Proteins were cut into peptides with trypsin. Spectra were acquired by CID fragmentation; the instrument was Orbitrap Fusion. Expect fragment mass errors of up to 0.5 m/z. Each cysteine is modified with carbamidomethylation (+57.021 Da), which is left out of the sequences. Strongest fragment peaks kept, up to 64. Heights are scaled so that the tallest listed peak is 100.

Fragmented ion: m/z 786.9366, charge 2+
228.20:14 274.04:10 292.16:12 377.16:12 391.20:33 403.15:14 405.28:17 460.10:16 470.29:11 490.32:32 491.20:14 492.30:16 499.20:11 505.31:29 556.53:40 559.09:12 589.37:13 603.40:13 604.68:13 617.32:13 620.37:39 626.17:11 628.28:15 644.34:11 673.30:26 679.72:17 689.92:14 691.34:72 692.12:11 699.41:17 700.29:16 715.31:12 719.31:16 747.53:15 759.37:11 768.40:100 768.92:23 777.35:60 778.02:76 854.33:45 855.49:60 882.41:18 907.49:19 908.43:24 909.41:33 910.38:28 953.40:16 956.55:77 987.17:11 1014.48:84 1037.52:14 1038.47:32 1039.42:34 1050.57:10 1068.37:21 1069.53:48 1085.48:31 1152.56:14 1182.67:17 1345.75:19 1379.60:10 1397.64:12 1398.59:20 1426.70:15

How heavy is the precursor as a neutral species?
Multiplying (m/z − 1.00728) by 2 gives a neutral mass of 1571.859 Da.

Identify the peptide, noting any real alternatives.
VQYILTSPDGRPVK [confident]

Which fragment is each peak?
ion	m/z
y7	768.40
y9	956.55
p-H2O^2	778.02
y8	855.49
y10	1069.53
y5	556.53
b3	391.20
y12^2	673.30
y12	1345.75
y11	1182.67
b13	1426.70
b2	228.20
b5	617.32
a5	589.37
y4	499.20

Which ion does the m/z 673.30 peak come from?
For m/z 673.30, the assignment is y12^2: the last 12 residues (YILTSPDGRPVK), charge 2+.

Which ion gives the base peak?
That peak, m/z 768.40, is y7: the last 7 residues (PDGRPVK), charge 1+.